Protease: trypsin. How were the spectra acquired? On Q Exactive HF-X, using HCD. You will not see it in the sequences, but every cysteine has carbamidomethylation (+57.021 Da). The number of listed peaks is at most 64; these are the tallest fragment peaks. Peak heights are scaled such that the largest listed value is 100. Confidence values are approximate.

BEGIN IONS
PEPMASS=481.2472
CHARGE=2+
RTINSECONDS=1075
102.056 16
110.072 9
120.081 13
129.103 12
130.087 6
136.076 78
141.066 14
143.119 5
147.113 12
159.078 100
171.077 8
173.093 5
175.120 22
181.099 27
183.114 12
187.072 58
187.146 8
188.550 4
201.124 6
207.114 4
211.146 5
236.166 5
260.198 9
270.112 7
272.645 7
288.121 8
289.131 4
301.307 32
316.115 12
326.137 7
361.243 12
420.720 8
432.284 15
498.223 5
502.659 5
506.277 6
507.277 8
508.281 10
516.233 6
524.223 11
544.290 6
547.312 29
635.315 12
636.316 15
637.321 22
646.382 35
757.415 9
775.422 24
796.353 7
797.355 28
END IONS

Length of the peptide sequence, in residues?
A total of 9 residues.

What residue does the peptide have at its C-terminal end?
Lysine, written K.

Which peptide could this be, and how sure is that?
1) DAEVDATLK (prob. 99%)

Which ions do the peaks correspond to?
159.078 [a2], 187.072 [b2], 646.382 [y6], 547.312 [y5], 775.422 [y7], 102.056 [imm E], 432.284 [y4], 129.103 [y1-H2O], 361.243 [y3], 316.115 [b3], 147.113 [y1], 757.415 [y7-H2O], 260.198 [y2], 288.121 [a3], 130.087 [y1-NH3], 173.093 [AT internal]

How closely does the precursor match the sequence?
Since the calculated m/z is 481.2455, the error works out to +3.6 ppm.